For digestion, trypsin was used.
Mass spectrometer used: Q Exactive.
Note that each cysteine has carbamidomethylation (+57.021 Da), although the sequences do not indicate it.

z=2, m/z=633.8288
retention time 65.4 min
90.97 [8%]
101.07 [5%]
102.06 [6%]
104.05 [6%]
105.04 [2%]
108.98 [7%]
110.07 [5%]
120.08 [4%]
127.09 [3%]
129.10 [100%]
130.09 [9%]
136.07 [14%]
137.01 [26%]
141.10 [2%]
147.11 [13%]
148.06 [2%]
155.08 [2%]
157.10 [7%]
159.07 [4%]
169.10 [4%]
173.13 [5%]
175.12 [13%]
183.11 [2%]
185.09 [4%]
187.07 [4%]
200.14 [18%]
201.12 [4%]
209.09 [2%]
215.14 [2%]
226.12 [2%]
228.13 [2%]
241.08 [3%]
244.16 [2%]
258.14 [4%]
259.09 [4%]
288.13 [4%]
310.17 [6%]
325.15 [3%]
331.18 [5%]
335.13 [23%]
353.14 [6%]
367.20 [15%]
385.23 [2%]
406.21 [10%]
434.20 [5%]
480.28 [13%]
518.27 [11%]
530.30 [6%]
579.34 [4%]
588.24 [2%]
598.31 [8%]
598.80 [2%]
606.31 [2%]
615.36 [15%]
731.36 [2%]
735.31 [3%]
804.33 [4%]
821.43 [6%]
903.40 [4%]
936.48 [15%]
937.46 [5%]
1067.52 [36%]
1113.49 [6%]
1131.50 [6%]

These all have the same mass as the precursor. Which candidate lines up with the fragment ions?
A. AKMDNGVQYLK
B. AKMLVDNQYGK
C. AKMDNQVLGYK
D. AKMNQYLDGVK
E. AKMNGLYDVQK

Option C. Series b and y, matched ions: 6 for A, 7 for B, 10 for C, 6 for D and 6 for E.

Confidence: near certain
Peaks accounted for:
immonium Q 101.07
immonium M 104.05
y1-H2O 129.10
y1-NH3 130.09
immonium Y 136.07
y1 147.11
b2-NH3 183.11
b2 200.14
y2 310.17
b3 331.18
y3 367.20
y4 480.28
y5 579.34
y10²⁺ 598.31
y8 936.48
y9 1067.52